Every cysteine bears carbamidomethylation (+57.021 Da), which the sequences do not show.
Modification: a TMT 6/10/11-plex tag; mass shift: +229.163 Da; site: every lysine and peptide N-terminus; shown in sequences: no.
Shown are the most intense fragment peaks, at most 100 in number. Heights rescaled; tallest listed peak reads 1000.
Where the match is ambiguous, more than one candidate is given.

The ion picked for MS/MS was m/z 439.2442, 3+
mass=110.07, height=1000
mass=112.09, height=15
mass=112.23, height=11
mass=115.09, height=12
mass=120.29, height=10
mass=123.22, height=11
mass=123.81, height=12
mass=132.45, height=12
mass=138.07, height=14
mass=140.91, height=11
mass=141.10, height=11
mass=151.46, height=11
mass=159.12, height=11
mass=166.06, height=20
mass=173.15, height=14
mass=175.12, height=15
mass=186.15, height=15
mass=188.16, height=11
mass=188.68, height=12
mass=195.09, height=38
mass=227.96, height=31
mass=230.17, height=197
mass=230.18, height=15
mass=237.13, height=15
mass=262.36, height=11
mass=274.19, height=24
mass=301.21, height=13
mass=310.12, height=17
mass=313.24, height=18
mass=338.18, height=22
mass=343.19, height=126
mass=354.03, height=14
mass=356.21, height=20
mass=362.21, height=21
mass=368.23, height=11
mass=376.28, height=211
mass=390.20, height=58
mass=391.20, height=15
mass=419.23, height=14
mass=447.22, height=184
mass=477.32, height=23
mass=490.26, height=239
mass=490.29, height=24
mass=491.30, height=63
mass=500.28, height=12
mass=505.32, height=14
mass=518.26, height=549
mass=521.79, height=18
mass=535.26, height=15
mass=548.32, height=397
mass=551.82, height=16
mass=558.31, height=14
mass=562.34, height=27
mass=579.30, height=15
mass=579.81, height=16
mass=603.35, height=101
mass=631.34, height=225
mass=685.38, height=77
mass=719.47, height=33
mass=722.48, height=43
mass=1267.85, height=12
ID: CGAIHGDK
Match probability: 99%
Could also be: none close
Modified residues: only the fixed ones; Elemental formula: C50[13C]8H96N14[15N]2O16S; Calculated mass: 1314.7120 Da; Precursor error: -0.9 ppm; Share of listed intensity explained: 83%; Bond coverage: 7 of 7; Observed mass: 1314.711 Da; Order not fixed by the main ion series: none
Marked peaks: 110.07 immonium H, 195.09 int HG, 230.17 intact tag, 310.12 int HGD, 343.19 y4++, 362.21 a1, 376.28 y1, 390.20 b1, 419.23 a2, 447.22 b2, 490.26 a3, 491.30 y2, 518.26 b3, 548.32 y3, 603.35 a4, 631.34 b4, 685.38 y4

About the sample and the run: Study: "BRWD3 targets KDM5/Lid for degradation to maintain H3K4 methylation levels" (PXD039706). Species sampled: Drosophila melanogaster. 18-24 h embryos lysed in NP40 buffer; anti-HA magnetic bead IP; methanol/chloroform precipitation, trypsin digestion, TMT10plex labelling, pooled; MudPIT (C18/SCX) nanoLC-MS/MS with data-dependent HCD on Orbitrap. Experimental condition: material: embryos; time: 18-24 h after egg laying; extract: anti-HA immunoprecipitation; mixed conditions: BRWD3-HA IP and Oregon-R control IP, 3 replicates each. The protein sample was treated with trypsin for digestion. Acquisition: HCD on Orbitrap Fusion.